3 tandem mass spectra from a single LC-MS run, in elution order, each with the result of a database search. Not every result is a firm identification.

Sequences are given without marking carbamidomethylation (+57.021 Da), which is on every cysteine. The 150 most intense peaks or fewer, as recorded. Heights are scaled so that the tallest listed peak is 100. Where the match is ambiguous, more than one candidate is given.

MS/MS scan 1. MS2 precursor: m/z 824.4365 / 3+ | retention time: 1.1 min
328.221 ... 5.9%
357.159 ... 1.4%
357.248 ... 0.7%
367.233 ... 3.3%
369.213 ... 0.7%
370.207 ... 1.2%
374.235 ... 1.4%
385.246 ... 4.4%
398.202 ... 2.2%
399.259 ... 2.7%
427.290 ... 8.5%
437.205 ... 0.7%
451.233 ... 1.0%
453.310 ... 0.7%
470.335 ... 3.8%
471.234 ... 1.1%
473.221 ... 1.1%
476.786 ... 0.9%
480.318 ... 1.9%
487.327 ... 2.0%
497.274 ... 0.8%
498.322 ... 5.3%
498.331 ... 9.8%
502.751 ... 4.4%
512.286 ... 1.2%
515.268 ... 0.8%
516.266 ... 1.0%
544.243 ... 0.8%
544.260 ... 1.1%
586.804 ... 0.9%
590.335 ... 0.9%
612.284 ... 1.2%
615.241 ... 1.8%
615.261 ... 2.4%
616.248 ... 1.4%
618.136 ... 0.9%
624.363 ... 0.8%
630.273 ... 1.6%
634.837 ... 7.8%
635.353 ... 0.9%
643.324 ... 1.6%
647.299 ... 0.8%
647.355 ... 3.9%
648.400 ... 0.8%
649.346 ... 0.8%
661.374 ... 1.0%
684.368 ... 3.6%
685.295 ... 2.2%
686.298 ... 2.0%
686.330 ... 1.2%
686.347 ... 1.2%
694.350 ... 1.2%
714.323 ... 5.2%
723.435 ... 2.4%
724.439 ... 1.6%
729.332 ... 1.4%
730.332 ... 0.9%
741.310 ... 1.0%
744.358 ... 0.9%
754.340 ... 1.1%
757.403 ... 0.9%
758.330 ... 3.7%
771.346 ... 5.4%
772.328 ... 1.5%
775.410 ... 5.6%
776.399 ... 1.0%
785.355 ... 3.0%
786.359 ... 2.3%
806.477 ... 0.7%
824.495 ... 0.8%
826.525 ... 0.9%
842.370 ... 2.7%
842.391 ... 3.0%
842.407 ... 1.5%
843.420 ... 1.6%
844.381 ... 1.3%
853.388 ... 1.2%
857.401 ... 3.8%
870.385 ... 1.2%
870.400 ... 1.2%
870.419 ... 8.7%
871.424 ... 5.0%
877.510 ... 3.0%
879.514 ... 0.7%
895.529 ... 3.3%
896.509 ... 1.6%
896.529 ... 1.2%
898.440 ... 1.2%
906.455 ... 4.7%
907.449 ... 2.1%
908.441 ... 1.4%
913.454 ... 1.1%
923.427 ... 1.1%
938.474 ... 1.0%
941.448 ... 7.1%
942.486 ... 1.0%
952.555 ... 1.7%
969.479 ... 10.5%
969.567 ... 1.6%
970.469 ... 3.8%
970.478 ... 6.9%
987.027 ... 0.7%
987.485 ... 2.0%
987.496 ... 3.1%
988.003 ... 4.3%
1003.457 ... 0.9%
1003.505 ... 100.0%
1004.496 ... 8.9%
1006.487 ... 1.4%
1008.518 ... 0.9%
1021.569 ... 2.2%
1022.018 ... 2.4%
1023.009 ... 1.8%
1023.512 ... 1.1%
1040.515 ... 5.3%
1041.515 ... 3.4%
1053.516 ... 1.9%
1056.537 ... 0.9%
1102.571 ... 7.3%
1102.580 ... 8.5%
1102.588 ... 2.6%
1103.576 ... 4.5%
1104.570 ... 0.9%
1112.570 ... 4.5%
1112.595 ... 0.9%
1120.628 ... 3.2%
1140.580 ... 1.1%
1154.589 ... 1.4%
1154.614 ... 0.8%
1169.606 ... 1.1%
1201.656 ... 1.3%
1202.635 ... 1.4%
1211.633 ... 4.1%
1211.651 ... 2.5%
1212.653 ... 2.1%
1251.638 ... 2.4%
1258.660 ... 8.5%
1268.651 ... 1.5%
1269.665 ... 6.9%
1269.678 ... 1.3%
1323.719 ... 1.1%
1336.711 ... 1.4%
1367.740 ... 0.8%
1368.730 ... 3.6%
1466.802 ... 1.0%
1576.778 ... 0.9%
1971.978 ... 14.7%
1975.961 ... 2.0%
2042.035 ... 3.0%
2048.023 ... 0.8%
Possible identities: no reliable match
Part of the spectrum fits: TLIVAPQTAGCVGVVPMQCLQVK/3 at m/z 823.77, with b3 328.221, b4 427.290, y4 487.327, b5 498.331, y5 647.355, b7 723.435, y6 775.410, b9 895.529, y7 906.455, y8 1003.505, y9 1102.571, b11 1112.570, b12 1211.651, y11 1258.660, b14 1367.740, b15 1466.802, y18 1971.978

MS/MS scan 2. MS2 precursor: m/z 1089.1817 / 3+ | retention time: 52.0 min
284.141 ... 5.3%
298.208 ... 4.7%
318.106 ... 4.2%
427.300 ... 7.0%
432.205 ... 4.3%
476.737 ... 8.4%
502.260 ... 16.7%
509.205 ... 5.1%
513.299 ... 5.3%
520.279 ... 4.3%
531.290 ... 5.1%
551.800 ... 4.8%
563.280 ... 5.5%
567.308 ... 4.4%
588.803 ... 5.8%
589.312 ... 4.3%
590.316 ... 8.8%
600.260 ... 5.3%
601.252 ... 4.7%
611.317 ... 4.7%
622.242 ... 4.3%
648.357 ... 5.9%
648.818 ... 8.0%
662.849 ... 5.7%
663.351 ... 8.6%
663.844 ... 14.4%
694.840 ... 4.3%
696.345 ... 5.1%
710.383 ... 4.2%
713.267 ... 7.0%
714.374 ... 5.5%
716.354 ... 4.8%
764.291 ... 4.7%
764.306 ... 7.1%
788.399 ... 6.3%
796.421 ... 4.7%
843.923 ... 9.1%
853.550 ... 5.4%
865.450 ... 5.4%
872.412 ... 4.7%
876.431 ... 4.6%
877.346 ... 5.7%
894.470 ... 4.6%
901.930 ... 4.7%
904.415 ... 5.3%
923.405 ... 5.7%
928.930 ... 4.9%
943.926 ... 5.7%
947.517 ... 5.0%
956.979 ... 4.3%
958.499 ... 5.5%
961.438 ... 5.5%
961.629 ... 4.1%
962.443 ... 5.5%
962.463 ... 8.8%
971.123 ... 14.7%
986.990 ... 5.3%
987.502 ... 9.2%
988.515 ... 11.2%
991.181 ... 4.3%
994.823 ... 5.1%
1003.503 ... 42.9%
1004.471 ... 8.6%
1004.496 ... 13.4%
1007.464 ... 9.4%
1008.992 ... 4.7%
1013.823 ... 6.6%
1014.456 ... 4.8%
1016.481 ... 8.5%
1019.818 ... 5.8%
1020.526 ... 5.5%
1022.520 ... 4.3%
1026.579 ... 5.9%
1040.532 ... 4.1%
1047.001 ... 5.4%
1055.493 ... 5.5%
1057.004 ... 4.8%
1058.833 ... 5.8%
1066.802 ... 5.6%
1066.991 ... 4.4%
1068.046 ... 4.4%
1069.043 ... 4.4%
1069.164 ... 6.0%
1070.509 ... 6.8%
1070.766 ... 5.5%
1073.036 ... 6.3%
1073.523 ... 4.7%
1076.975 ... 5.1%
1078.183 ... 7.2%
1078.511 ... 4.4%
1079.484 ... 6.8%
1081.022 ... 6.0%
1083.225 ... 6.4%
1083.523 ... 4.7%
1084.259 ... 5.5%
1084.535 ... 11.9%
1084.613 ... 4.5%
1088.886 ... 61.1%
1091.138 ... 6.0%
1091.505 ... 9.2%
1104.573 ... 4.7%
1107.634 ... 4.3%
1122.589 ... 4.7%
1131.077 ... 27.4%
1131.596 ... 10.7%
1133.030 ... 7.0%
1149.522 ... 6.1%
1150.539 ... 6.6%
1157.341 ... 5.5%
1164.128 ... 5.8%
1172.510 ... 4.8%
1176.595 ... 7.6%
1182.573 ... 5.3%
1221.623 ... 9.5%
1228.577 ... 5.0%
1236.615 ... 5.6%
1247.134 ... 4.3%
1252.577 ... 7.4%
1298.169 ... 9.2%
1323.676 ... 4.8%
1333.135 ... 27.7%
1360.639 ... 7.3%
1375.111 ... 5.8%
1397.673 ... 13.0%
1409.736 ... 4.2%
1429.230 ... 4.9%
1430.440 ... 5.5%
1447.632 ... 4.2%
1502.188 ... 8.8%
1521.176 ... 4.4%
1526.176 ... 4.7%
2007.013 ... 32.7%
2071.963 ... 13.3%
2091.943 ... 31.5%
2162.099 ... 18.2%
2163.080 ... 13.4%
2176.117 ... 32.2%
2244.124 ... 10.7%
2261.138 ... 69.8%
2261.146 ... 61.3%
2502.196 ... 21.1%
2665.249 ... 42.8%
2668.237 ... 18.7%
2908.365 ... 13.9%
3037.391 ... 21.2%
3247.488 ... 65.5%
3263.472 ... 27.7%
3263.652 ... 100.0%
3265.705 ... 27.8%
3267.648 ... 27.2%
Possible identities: no reliable match

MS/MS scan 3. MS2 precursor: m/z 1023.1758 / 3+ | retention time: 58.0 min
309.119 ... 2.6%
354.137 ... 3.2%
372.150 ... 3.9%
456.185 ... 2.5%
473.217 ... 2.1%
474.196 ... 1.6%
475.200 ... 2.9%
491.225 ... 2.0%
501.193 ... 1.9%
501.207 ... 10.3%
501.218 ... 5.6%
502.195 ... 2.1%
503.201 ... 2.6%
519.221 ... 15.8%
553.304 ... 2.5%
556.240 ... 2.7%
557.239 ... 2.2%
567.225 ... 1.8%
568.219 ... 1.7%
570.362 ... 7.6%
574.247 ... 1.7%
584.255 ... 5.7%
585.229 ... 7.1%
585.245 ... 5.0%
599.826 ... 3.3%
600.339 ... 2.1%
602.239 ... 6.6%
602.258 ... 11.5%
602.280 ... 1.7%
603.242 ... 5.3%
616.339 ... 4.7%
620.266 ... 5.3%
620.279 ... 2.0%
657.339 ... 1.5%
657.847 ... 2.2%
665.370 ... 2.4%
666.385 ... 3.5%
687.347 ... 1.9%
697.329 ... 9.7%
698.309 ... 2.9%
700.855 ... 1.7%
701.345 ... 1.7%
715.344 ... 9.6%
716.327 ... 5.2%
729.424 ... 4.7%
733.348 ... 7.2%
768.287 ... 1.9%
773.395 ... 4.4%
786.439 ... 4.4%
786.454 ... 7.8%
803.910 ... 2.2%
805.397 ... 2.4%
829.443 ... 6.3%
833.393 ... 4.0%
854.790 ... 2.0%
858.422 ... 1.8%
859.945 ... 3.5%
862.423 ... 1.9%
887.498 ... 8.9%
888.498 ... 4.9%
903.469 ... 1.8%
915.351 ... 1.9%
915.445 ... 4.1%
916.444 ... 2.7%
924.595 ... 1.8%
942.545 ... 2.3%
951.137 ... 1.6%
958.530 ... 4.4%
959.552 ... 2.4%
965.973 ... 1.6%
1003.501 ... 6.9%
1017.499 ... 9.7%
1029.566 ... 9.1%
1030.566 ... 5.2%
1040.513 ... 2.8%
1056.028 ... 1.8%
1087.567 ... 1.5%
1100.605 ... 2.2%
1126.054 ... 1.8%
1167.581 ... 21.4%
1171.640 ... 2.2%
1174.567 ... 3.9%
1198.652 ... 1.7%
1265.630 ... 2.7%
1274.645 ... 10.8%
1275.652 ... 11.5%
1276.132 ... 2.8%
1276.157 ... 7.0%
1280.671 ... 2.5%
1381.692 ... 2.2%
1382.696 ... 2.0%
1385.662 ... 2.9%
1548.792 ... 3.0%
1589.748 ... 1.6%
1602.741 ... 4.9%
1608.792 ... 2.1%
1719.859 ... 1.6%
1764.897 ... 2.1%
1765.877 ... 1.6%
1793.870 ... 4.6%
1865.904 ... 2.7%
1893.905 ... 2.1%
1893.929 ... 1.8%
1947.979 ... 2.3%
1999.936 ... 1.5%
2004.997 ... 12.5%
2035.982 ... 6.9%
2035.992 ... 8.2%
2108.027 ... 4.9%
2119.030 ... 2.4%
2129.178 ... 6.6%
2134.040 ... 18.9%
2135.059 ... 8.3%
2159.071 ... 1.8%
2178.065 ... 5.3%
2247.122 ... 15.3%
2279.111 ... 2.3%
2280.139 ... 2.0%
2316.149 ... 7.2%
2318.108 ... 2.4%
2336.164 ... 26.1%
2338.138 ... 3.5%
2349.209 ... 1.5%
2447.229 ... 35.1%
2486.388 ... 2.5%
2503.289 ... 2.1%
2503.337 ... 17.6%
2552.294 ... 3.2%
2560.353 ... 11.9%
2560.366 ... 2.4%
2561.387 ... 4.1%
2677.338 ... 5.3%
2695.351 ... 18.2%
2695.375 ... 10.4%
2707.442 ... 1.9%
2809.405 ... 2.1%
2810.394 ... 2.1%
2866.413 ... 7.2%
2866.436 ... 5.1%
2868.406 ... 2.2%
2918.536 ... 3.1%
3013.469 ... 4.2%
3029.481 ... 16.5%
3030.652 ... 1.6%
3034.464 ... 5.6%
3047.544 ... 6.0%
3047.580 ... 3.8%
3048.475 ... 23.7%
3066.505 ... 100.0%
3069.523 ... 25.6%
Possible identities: unassigned
Part of the spectrum fits: EAGNFTISLEGTEGLFSNGQAIYLYDKK/3 at m/z 1022.51, with b4 372.150, b5 519.221, b6 620.266, y5 666.385, b7 733.348, y6 829.443, y10 1198.652

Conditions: Sample origin: Chryseobacterium nematophagum. Experimental condition: material: culture supernatant (secreted proteins); genotype: wild type; time: overnight culture; extract: TCA precipitation. enzyme=trypsin. Measured on timsTOF HT.